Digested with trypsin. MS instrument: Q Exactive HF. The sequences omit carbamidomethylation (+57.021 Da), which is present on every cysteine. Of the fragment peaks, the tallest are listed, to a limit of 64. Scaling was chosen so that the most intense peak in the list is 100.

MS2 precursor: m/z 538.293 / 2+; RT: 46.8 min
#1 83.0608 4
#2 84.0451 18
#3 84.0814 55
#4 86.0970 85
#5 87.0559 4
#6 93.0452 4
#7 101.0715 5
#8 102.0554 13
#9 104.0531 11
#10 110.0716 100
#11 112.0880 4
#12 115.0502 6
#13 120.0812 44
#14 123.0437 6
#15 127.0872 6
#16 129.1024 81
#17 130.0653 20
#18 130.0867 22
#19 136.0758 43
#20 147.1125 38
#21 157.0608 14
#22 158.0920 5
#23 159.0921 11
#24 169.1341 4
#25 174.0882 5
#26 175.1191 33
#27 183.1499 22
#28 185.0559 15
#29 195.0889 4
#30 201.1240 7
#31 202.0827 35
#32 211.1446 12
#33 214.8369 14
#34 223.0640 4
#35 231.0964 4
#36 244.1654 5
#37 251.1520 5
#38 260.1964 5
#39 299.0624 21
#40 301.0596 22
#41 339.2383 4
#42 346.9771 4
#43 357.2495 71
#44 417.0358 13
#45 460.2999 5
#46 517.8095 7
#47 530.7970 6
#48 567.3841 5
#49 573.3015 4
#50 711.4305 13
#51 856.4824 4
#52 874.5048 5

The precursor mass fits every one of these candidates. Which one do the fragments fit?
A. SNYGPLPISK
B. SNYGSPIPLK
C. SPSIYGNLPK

Best fit: B
How many b and y ions does each candidate match? 4 for A, 7 for B and 3 for C.

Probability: 99%
Annotation: 84.0814 imm. K-NH3; 86.0970 imm. L/I; 87.0559 imm. N; 129.1024 y1-H2O; 130.0867 y1-NH3; 136.0758 imm. Y; 147.1125 y1; 174.0882 a2; 185.0559 b2-NH3; 202.0827 b2; 260.1964 y2; 339.2383 y3-H2O; 357.2495 y3; 567.3841 y5; 711.4305 y7; 856.4824 y8-H2O; 874.5048 y8